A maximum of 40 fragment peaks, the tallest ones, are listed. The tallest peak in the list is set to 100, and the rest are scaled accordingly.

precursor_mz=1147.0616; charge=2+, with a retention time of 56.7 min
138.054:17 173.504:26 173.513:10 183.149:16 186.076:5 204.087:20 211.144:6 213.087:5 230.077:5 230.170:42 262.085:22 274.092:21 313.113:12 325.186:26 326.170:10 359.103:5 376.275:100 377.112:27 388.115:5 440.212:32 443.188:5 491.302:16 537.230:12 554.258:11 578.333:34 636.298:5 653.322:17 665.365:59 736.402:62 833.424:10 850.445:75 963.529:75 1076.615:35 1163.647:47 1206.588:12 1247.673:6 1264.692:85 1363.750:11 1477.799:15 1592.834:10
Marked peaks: 376.28: y(1) +K(+229.16), 491.30: y(2) +D, 578.33: y(3) +S, 665.37: y(4) +S, 736.40: y(5) +A, 850.45: y(6) +N, 963.53: y(7) +L, 1076.62: y(8) +L, 1163.65: y(9) +S, 1264.69: y(10) +T, 1363.75: y(11) +V, 1477.80: y(12) +N, 1592.83: y(13) +D, 262.09: b(2) +NM(+15.99), 377.11: b(3) +D, 833.42: y(6)-NH3, 1247.67: y(10)-NH3, 313.11: b(3)-CH4SO, 359.10: b(3)-H2O, 183.15: int. PL-CO, 211.14: int. PL, 213.09: int. DP, 230.08: int. ND, 325.19: int. PLN, 326.17: int. DPL, 440.21: int. DPLN, 443.19: int. NDNV, 554.26: int. PLNDN, 653.32: int. PLNDNV, 230.17: tag ion
Rank 1: NM(+15.99)DPLNDNVTSLLNASSDK(+229.16) 99%
Elemental formula: C91[13C]4H158N25[15N]O37S; Calculated mass: 2292.1106 Da; Precursor mass error: -0.9 ppm; Explained intensity: 87%; Source protein: Myosin-11 (MYH11, P35749); Protein positions: 595-613; Organism: Homo sapiens; Residues the ladder does not order: N1-M2, P4-N6

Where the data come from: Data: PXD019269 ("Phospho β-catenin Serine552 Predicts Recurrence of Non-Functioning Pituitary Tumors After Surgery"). Organism: Homo sapiens. Sample details: material: pituitary tumour tissue; clinical group: non-functioning pituitary tumour; extract: TiO2 phosphopeptide enrichment; tmt channels: non-invasive/non-recurrent (126), invasive (127, 129), recurrent (130); fraction: bRPLC fraction 2. The protein sample was treated with trypsin for digestion. Spectra were acquired by HCD fragmentation; the instrument was LTQ Orbitrap.